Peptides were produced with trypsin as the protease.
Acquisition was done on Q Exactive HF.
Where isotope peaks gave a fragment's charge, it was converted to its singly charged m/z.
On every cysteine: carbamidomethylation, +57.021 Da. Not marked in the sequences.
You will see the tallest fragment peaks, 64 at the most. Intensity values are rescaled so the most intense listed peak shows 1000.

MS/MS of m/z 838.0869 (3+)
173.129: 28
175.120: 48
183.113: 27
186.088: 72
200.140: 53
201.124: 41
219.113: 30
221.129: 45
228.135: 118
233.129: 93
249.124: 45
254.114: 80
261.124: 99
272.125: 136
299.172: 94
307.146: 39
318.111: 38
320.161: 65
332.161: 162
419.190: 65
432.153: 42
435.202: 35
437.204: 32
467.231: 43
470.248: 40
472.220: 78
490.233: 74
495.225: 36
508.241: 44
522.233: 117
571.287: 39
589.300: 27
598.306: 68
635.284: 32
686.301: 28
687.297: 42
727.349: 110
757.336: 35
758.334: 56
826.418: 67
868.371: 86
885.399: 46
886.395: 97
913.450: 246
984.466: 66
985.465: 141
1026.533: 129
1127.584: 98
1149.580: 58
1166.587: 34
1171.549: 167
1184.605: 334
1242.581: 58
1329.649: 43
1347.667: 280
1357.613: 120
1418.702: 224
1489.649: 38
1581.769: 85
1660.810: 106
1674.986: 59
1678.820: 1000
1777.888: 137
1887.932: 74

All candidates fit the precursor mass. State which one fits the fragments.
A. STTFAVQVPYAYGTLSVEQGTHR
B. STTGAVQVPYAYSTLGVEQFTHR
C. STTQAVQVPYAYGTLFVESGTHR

Pick A, STTFAVQVPYAYGTLSVEQGTHR.

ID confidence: very high
Assignments:
mz,ion
173.129,internal-LS-CO
175.120,y1
183.113,internal-LS-H2O
186.088,internal-QG
200.140,internal-VQ-CO
201.124,internal-LS
219.113,internal-FA
221.129,internal-TF-CO
228.135,internal-VQ
233.129,internal-PY-CO
249.124,internal-TF
261.124,internal-PY
272.125,b3-H2O
299.172,internal-AVQ
320.161,internal-TFA
332.161,internal-PYA
419.190,b4-H2O
437.204,b4
470.248,y4
490.233,b5-H2O
495.225,internal-PYAY
508.241,b5
589.300,b6-H2O
598.306,y5
727.349,y6
826.418,y7
913.450,y8
1026.533,y9
1127.584,y10
1166.587,y11-H2O
1184.605,y11
1329.649,y12-H2O
1347.667,y12
1418.702,y13
1581.769,y14
1660.810,y15-H2O
1678.820,y15
1777.888,y16
1887.932,y17-H2O